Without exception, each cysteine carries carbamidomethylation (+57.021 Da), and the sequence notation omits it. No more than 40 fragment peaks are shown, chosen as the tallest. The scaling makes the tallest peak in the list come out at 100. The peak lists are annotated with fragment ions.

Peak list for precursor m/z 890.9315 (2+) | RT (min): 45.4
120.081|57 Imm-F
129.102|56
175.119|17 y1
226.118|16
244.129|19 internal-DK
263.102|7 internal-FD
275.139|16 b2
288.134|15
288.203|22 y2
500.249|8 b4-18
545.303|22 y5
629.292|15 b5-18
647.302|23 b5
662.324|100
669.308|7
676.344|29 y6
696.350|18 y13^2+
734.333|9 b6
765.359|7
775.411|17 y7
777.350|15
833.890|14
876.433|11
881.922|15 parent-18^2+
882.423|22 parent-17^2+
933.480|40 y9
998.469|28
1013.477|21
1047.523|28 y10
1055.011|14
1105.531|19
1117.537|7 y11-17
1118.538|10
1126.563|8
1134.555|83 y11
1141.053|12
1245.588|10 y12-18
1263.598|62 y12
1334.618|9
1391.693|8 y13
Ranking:
1. [Formyl]-VFDKESNGTVMGAELR - good, 85%
Modifications: formylation on the N-terminus
Chemical formula: C75H121N21O27S
Calculated monoisotopic mass: 1779.8461 Da
Precursor mass error: +1.3 ppm
Backbone bonds with an ion: 11 of 15
Species: Homo sapiens
Order not fixed by the main ion series: V1-F2, G8-T9, G12-E14

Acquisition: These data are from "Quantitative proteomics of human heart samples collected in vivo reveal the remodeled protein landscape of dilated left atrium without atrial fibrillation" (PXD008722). Material from Homo sapiens was analysed. The sample: material: right atrium biopsy; clinical group: mitral valve regurgitation; fraction: 9. Proteolytic enzyme: trypsin. The mass spectrometer used was Q Exactive, with HCD as the fragmentation method.